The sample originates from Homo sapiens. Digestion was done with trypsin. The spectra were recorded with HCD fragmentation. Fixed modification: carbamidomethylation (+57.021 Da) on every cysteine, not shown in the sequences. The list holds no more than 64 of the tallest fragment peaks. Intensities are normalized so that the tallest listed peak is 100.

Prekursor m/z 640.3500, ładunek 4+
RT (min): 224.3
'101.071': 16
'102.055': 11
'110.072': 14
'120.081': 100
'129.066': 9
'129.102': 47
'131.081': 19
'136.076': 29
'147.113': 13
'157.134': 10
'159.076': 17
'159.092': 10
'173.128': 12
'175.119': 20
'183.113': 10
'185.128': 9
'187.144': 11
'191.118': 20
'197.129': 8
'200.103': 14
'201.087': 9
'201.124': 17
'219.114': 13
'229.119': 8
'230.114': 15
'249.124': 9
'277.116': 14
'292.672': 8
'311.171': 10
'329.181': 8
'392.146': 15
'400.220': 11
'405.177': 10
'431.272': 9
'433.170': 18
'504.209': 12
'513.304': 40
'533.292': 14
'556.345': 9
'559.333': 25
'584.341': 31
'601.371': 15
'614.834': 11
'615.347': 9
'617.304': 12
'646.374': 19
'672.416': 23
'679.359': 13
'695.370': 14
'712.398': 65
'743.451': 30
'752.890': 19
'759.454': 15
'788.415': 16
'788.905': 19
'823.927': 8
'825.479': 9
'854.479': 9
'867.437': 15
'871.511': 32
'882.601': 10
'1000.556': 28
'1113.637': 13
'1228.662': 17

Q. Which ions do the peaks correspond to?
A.
147.113  y1 +K
431.272  y3 +QR
559.333  y4 +Q
672.416  y5 +L
743.451  y6 +A
871.511  y7 +Q
1000.556  y8 +E
1113.637  y9 +L
1228.662  y10 +D
614.834  y10 2+
679.359  y11 2+ +E
752.890  y12 2+ +F
788.415  y13 2+ +A
823.927  y14 2+ +A
867.437  y15 2+ +S
329.181  b3 +KAE
400.220  b4 +A
513.304  b5 +L
584.341  b6 +A
292.672  b6 2+
712.398  b7 +Q
825.479  b8 +I
129.102  y1-H2O
854.479  y7-NH3
183.113  b2-NH3
311.171  b3-H2O
695.370  b7-NH3
556.345  a6
131.081  SA-CO internal
157.134  AL-CO internal
159.076  SA internal
173.128  IS-CO internal
185.128  AL internal
191.118  AF-CO internal
200.103  AQ internal
201.087  AE internal
201.124  IS internal
219.114  AF internal
229.119  DL internal
230.114  SAA internal
249.124  FE-CO internal
277.116  FE internal
392.146  FED internal
101.071  imm. Q
102.055  imm. E
120.081  imm. F

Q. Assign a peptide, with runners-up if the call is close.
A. KAEALAQISAAFEDLEQALQQRK (strong, 90%)

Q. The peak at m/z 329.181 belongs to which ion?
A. m/z 329.181 = b3; the first 3 residues (KAE), charge 1+.

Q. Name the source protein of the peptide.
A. Tripartite motif-containing protein 3 (TRIM3, O75382), residues 194 to 216.